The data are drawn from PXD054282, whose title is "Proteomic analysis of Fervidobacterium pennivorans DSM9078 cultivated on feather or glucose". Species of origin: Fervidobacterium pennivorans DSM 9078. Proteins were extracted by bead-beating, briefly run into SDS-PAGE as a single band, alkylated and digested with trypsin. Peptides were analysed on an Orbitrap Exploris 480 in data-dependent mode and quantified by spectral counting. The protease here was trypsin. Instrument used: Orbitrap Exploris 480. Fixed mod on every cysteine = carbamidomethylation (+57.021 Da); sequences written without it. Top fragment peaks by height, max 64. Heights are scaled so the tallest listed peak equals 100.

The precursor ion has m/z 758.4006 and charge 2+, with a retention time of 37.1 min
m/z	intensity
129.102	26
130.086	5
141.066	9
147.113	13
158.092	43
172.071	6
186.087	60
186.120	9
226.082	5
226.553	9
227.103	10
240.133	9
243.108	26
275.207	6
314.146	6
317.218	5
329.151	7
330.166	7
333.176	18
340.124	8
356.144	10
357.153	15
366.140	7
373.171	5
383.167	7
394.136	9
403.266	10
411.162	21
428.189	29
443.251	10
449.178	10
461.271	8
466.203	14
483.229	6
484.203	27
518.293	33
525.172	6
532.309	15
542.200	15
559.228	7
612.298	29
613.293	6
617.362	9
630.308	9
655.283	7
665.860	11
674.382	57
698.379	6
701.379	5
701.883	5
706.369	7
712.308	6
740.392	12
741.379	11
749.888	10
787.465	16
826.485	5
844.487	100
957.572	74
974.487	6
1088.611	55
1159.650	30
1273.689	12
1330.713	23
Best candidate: NAGNAMLGIGVGKGEK, 99%
Elemental formula: C63H110N20O21S
Monoisotopic mass: 1514.7875 Da
Share of listed intensity explained: 72%
Cleavages seen: 14 of 15
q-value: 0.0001
Organism: Fervidobacterium pennivorans
Assignments:
- 844.487: y9+
- 957.572: y10+
- 186.087: b2+
- 674.382: y7+
- 1088.611: y11+
- 158.092: a2+
- 518.293: y5+
- 1159.650: y12+
- 428.189: b5+
- 243.108: b3+
- 129.102: y1-H2O+
- 1330.713: y14+
- 411.162: b5-NH3+
- 333.176: y3+
- 787.465: y8+
- 357.153: b4+
- 542.200: b6-NH3+
- 147.113: y1+
- 1273.689: y13+
- 665.860: y14++
- 749.888: precursor-NH3++
- 617.362: y6+
- 461.271: y4+
- 340.124: b4-NH3+
- 655.283: b7-NH3+
- 559.228: b6+
- 172.071: int. GN
- 712.308: b8-NH3+
- 314.146: int. AGNA
- 130.086: y1-NH3+
- 701.883: y15++ 13C
- 226.082: b3-NH3+
- 701.379: y15++